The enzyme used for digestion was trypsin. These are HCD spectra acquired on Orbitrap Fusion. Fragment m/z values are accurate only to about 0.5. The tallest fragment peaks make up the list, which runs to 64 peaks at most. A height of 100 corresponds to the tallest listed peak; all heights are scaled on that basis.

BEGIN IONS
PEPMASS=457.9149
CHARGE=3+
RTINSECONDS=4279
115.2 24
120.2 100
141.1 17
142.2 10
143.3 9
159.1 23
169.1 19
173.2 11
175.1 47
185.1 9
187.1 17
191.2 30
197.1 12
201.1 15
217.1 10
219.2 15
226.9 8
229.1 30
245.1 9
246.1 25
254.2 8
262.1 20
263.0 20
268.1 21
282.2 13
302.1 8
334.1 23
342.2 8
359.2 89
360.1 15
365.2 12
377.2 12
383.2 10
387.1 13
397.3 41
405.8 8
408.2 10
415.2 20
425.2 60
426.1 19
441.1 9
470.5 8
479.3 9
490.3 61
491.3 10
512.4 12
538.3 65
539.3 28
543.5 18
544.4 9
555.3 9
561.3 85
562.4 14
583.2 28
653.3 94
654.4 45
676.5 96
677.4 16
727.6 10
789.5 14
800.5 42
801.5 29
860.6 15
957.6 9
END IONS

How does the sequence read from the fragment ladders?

For precursor m/z 457.9149 and charge 3+: neutral mass 1370.723 Da.

y ladder, starting at 19.018 for water plus a proton, read from the C-terminus:
y1 175.1: +156.1 = R
y2 246.1: +71.0 = A
y3 359.2: +113.1 = L/I
y4 490.3: +131.1 = M
y5 561.3: +71.0 = A
y6 676.5: +115.2 = D
y7 789.5: +113.0 = L/I
y8 860.6: +71.1 = A
y9 957.6: +97.0 = P
Mass difference, last y ion to MH+: 414.1 = an unread stretch

With a proton (1.007) as the starting point, the b ladder from the N-terminus reads:
b? 415.2: +414.2 = an unread stretch
b? 512.4: +97.2 = P
b? 583.2: +70.8 = A

What the steps support is [gap 414.2]PALDAMLAR; they leave the rest open. I and L are not distinguished.

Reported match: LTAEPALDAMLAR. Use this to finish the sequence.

414.2: LTAE, 414.211 by calculation
Whole peptide: calculated 1370.723 Da, measured 1370.723.

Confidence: secure
Annotated peaks:
ion	m/z
y_1+	175.1
a_2+	187.1
b_2-H2O+	197.1
y_2-NH3+	229.1
y_2+	246.1
y_3-NH3+	342.2
y_3+	359.2
y_3+ M+1	360.1
b_8-H2O++ or b_4-H2O+	397.3
b_4+	415.2
y_9++	479.3
y_4+	490.3
y_4+ M+1	491.3
b_5+	512.4
y_5+	561.3
y_5+ M+1	562.4
b_6+	583.2
y_6+	676.5
y_6+ M+1	677.4
y_7+	789.5
y_8+	860.6
y_9+	957.6